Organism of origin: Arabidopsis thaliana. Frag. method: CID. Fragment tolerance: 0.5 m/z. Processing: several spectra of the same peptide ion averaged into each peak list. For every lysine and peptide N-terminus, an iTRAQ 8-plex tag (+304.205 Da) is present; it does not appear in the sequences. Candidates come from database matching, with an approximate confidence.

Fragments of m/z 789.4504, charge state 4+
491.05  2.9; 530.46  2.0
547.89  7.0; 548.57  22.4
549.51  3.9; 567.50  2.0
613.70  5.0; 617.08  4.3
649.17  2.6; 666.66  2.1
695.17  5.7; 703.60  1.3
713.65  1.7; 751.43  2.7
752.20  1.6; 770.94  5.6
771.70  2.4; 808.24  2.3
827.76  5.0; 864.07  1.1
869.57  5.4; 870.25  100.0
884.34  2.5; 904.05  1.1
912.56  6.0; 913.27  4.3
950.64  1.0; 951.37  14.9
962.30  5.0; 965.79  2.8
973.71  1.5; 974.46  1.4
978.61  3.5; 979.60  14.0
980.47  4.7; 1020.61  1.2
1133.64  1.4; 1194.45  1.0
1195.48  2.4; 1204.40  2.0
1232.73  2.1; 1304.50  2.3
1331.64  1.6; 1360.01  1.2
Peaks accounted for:
* 548.57 = y(2)
* 547.89 = y(4)++
* 912.56 = y(11)++
* 770.94 = y(8)++
* 549.51 = y(2) iso1
* 491.05 = b(2)
* 751.43 = b(12)++
* 1331.64 = b(10)
Rank 1: GELVSDDLVVGIIDEAMNKPK
Estimated confidence: firm, 99%
Modifications: only the fixed ones | Calculated mass: 3153.7723 Da | Intensity explained: 20% | Cleavages seen: 6 of 20 | Protein's organism: Arabidopsis thaliana | Residues the ladder does not order: G1-E2, L3-V10, G11-I12, D14-M17, N18-K19, P20-K21